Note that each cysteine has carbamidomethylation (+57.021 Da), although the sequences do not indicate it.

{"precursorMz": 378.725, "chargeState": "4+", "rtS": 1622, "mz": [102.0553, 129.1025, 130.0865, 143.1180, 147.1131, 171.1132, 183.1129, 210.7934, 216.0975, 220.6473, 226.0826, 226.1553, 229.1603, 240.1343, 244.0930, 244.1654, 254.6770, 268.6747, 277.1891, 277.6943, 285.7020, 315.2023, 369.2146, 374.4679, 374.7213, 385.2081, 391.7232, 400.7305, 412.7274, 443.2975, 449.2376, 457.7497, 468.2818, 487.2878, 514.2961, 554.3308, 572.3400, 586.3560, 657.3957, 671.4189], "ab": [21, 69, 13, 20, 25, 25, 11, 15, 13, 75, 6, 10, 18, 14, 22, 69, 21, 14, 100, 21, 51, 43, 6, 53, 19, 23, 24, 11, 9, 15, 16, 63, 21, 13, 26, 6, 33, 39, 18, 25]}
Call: KKEVINEVEKAPK - 0.99
Modifications: none; Molecular formula: C67H118N18O21; Bonds covered: 9 of 12; Protein: STE20-like serine/threonine-protein kinase (SLK, Q9H2G2); Protein positions: 926-938; Precursor neutral mass: 1510.871 Da; Order not shown by the fragments: E3-V4, E7-V8
Labelled peaks: 147.11 -> y1 | 244.17 -> y2 | 315.20 -> y3 | 443.30 -> y4 | 572.34 -> y5 | 400.73 -> y7^2+ | 457.75 -> y8^2+ | 514.30 -> y9^2+ | 129.10 -> b2^2+ | 130.09 -> y1-NH3 | 226.16 -> y2-H2O | 554.33 -> y5-H2O | 391.72 -> y7-H2O^2+ | 449.24 -> y8-NH3^2+ | 369.21 -> b3-NH3 | 468.28 -> b4-NH3 | 412.73 -> b7-NH3^2+ | 374.47 -> prec-NH3^4+ | 216.10 -> int(NE-CO) | 226.08 -> int(NE-H2O) | 244.09 -> int(NE) | 102.06 -> immonium E | 374.72 -> prec-NH3^4+ isotope

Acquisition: Organism: Homo sapiens. Experimental condition: material: cultured breast cancer cells; fraction: 01. The enzyme used for digestion was trypsin. The method of fragmentation was HCD.